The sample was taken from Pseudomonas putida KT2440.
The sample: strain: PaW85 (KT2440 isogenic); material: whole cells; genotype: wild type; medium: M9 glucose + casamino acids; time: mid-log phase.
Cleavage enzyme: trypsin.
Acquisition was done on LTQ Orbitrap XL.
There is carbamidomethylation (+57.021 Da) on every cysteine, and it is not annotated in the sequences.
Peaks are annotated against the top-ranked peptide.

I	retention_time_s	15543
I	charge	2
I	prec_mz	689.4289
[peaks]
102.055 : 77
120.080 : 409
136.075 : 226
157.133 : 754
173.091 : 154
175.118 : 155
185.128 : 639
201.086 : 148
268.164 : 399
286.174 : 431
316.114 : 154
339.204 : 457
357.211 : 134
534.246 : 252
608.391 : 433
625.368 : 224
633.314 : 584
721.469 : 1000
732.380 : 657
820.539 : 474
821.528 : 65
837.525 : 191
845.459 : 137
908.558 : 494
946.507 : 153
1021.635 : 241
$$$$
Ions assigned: y5 625.368; y7 +LV 837.525; y8 +A 908.558; y9 +L 1021.635; b2 +AL 185.128; b3 +T 286.174; b4 +A 357.211; b3-H2O 268.164; b4-H2O 339.204; a2 157.133; int(TA) 173.091; immonium F 120.080
Possible peptides:
  ALTALALVFAIFK (99%)
PTMs: none | Molecular formula: C69H112N14O15 | Monoisotopic mass: 1376.8432 Da | Error: +0.1 ppm | Backbone bonds with an ion: 6 of 12 | Protein: Chromosome partition protein Smc (smc, Q88F23) | Measured neutral mass: 1376.843 Da
Probable co-eluting peptide: AGRPLLIVAEDVEGEALATLVVNNMR (4+, m/z 688.38): y1 175.118; y4 534.246; y5 633.314; b7 721.469; y6 732.380; b8 820.539; y7 845.459; y8 946.507